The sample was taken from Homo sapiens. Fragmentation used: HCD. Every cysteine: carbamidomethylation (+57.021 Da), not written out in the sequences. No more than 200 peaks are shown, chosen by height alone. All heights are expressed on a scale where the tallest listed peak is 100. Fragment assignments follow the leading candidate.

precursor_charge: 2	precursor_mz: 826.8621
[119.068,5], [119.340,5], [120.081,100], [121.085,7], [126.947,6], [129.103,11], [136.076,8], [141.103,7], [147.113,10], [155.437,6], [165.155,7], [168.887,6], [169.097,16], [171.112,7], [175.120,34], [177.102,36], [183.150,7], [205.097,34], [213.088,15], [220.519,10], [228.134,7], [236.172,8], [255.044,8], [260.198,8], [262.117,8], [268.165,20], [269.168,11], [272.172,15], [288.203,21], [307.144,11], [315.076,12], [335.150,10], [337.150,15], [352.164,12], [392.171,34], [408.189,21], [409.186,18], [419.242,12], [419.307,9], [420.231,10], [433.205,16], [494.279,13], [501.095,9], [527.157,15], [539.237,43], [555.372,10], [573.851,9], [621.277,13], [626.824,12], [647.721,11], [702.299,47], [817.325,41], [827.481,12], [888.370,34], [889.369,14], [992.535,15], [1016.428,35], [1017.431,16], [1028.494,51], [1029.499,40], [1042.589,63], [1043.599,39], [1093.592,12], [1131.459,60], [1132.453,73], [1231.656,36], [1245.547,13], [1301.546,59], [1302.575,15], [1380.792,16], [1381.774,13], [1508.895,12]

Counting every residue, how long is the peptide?
14 residues.

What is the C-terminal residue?
Arginine [R].

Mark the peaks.
immonium F 120.081 | y9 iso1 1132.453 | y9 1131.459 | y11 1301.546 | y5 702.299 | y4 539.237 | y6 817.325 | a2 177.102 | y8 1016.428 | y7 888.370 | y3 392.171 | y1 175.120 | b2 205.097 | b4 409.186 | FGLD internal 433.205 | y8 iso1 1017.431 | y7 iso1 889.369 | b3 352.164 | y2 335.150 | immonium Y 136.076 | immonium F iso1 121.085 | GL internal 171.112

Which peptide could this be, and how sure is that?
GFFGLDQADYFGCR
ID confidence: confident

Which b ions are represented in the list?
b2, b3 and b4.

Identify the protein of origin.
Laminin subunit alpha-5 (LAMA5, O15230), residues 814 to 827.